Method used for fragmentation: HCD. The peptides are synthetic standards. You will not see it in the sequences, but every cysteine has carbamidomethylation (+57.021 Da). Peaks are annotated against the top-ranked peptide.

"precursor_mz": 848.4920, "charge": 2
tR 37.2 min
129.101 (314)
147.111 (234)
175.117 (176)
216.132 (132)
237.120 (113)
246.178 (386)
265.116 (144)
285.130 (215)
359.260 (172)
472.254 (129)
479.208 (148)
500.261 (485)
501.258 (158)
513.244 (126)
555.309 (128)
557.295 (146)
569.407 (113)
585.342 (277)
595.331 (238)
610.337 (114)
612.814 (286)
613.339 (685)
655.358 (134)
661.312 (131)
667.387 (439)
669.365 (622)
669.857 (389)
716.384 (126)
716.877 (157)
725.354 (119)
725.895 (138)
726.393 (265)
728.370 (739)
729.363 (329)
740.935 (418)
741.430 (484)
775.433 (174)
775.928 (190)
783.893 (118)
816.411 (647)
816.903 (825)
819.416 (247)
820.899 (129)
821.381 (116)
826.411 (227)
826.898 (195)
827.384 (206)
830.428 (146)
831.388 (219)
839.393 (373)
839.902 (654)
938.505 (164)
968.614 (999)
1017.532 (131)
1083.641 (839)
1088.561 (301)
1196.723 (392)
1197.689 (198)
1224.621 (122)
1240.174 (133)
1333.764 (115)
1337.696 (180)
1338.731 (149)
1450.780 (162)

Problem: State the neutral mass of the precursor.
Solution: It comes to 1694.969 Da, via (m/z − 1.00728) × 2.

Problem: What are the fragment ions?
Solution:
| m/z | ion |
|---|---|
| 968.614 | y9 |
| 1083.641 | y10 |
| 728.370 | b6 |
| 613.339 | b5 |
| 669.365 | b12 2+ |
| 500.261 | b4 |
| 741.430 | y7-NH3 |
| 667.387 | y12 2+ |
| 740.935 | y13 2+ |
| 1196.723 | y11 |
| 246.178 | y2 |
| 129.101 | y1-H2O |
| 612.814 | b11 2+ |
| 585.342 | a5 |
| 595.331 | b5-H2O |
| 147.111 | y1 |
| 285.130 | internal FH |
| 775.928 | b14 2+ M+1 |
| 1337.696 | b12 |
| 775.433 | b14 2+ |
| 359.260 | y3 |
| 938.505 | b8 |
| 1450.780 | b13 |
| 725.895 | b13 2+ |
| 216.132 | b2 |
| 1224.621 | b11 |
| 1333.764 | y12 |

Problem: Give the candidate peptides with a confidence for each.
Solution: SKFHIDPITGQIIVK
Conf.: firm, 99%